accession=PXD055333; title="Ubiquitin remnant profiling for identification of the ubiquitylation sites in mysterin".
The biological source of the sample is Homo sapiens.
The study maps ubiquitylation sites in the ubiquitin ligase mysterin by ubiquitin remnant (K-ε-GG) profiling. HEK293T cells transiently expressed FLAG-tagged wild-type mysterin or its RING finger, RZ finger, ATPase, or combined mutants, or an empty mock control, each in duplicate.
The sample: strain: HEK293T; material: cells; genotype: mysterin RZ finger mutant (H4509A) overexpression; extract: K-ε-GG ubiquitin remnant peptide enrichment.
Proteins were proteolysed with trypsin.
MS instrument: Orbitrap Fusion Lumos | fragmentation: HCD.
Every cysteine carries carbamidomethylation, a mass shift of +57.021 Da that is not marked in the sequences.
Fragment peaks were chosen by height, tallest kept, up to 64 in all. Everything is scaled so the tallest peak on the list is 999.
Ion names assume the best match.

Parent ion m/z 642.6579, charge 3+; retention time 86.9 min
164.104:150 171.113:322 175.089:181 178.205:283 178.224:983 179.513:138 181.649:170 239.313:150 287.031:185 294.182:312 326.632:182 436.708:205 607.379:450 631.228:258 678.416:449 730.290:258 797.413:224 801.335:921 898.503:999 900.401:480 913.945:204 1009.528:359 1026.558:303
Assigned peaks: 898.503 = y8 | 801.335 = b7 | 900.401 = b8 | 607.379 = y5 | 678.416 = y6 | 1009.528 = y9-NH3 | 171.113 = b2 | 294.182 = y2 | 1026.558 = y9 | 730.290 = b6 | 913.945 = y16(2+)
Candidate: VACFHDAVQGYASLLFK
Confidence in the match: near certain, 99%
Alternatives: nothing close
Mods: only the fixed ones
Mass error: +0.7 ppm
Bonds covered: 9 of 16
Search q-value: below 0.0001
Protein: E3 ubiquitin-protein ligase RNF213 (RNF213, Q63HN8)